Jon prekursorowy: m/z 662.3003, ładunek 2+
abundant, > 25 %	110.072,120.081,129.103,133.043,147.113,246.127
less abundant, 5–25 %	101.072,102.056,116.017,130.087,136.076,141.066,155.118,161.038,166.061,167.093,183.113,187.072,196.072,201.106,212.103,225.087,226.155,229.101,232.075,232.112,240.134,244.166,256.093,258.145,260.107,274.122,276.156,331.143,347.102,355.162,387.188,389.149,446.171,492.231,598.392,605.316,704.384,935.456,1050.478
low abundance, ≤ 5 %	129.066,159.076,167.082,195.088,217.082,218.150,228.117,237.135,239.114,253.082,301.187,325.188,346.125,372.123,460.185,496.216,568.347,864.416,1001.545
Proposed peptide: C(+57.02)LDAC(+57.02)VISEEK
Assignment confidence: 99%
Other contenders: none
Mods: carbamidomethylation on C1 and carbamidomethylation on C5
Chemical formula: C53H90N14O21S2
Theoretical neutral mass: 1322.5846 Da
Precursor error: +1.1 ppm
Bond coverage: 8 of 10
Fragment annotation:
- imm. E, 102.056
- y_1-H2O, 129.103
- y_1-NH3, 130.087
- a_1, 133.043
- y_1, 147.113
- int. DA-CO, 159.076
- int. DA, 187.072
- int. SE, 217.082
- int. AC(+57.02), 232.075
- int. C(+57.02)V-CO, 232.112
- a_2, 246.127
- y_2-H2O, 258.145
- int. C(+57.02)V, 260.107
- b_2, 274.122
- y_2, 276.156
- int. AC(+57.02)V, 331.143
- int. SEE, 346.125
- int. DAC(+57.02), 347.102
- y_3-H2O, 387.188
- b_3, 389.149
- int. DAC(+57.02)V, 446.171
- b_4, 460.185
- y_4, 492.231
- y_5, 605.316
- y_6, 704.384
- y_7, 864.416
- y_8, 935.456
- y_9, 1050.478

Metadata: Taxonomy: Equus caballus. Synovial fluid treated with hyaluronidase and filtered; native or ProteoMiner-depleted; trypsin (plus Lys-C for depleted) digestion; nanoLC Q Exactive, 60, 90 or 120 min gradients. Conditions of this sample: material: synovial fluid; extract: native (no depletion). Cleavage enzyme: trypsin. What were the spectra measured on? Q Exactive.